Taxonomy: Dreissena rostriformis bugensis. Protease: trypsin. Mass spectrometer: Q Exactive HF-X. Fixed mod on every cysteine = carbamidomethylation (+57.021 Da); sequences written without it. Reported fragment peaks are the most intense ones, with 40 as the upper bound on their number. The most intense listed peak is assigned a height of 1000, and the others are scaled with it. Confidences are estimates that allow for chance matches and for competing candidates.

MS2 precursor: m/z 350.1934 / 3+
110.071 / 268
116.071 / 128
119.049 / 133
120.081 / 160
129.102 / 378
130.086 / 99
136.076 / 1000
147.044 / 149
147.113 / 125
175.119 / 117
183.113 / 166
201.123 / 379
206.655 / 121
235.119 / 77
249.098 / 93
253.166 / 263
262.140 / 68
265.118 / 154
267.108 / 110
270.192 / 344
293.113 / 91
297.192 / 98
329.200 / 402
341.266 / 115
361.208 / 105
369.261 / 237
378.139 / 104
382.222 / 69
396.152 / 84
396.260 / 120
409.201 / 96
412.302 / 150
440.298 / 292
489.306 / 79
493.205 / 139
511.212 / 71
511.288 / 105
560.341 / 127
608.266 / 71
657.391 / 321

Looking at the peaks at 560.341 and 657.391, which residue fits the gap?
The match is proline (P): gap 97.050, residue mass 97.053.

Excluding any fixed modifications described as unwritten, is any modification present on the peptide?
No, none to report.

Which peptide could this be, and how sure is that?
YEVPAKVDK
Confidence: 0.99

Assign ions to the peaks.
129.102 -> y1-H2O; 130.086 -> y1-NH3; 136.076 -> imm Y; 147.113 -> y1; 262.140 -> y2; 265.118 -> a2; 293.113 -> b2; 297.192 -> int. PAK; 329.200 -> y6 2+; 361.208 -> y3; 396.260 -> int. VPAK; 489.306 -> y4; 511.288 -> int. PAKVD; 560.341 -> y5; 657.391 -> y6

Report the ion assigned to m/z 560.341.
m/z 560.341 is y5: the last 5 residues (AKVDK), charge 1+.

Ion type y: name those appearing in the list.
y1, y2, y3, y4, y5 and y6.

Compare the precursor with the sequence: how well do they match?
Error -1.6 ppm vs. calculated m/z 350.1940.

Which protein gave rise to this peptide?
Death-associated protein 1 (DPMN_184029, A0A9D4I457, Dreissena polymorpha), residues 48 to 56.